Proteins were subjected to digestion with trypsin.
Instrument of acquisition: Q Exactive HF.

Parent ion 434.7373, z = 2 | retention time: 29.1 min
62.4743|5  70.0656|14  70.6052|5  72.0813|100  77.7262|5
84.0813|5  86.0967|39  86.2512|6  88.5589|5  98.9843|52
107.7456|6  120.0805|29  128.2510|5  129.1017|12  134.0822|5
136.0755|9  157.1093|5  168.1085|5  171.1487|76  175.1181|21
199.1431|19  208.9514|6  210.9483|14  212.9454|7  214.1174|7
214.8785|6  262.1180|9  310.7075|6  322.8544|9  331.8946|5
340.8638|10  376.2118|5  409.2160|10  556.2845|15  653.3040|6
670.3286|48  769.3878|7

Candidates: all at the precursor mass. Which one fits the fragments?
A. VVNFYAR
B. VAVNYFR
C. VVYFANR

A, VVNFYAR. Matches among the b and y ions: 6 for A, 2 for B and 4 for C.

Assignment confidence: 99%
What each peak is: 72.0813: imm V, 171.1487: a2, 670.3286: y5, 120.0805: imm F, 175.1181: y1, 199.1431: b2, 556.2845: y4, 409.2160: y3, 136.0755: imm Y, 262.1180: internal-NF, 769.3878: y6, 214.1174: internal-VN, 653.3040: y5-NH3, 157.1093: y1-H2O